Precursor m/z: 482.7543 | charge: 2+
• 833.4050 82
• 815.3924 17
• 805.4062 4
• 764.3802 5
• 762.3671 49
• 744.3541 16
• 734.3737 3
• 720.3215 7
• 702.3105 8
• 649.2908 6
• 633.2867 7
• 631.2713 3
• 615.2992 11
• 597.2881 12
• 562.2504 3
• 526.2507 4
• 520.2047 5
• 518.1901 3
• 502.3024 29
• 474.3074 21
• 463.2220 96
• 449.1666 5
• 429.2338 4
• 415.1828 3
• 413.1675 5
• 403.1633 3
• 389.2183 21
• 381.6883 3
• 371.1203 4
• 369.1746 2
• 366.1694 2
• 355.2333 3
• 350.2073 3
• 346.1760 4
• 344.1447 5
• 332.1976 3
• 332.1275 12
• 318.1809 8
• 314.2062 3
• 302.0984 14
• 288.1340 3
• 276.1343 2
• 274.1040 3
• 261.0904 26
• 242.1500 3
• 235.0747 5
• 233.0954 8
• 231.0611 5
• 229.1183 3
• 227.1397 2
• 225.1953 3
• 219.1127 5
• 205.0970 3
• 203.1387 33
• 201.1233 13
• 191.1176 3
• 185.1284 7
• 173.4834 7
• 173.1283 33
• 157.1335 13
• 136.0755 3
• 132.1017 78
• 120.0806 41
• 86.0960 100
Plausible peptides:
  SLLDDAFAL: 50%
  SLIDDAFAL: 50%
These differ only by I and L, which have the same mass.
Ions assigned, taking the likeliest candidate:
86.0960,immonium L/I
120.0806,immonium F
132.1017,y1
173.1283,a2
185.1284,y2-H2O
191.1176,int. AF-CO
201.1233,b2
203.1387,y2
219.1127,int. AF
229.1183,int. LD
231.0611,int. DD
302.0984,int. DDA
314.2062,b3
332.1976,y3-H2O
344.1447,int. LDD
350.2073,y3
415.1828,int. LDDA
429.2338,b4
449.1666,int. DDAF
526.2507,b5-H2O
597.2881,b6-H2O
615.2992,b6
633.2867,y6-H2O
734.3737,a7
744.3541,b7-H2O
762.3671,b7
764.3802,y7
805.4062,a8
815.3924,b8-H2O
833.4050,b8

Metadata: Biological source: Homo sapiens. Sample details: run type: fraction series; strain: SK-N-MC expressing HLA-A*02:01; material: cells; health: Ewing sarcoma; treatment: untreated; extract: HLA class I peptides (bb7.2 immunoprecipitation); fraction: 7. Undigested sample; no protease applied. MS instrument: Orbitrap Fusion.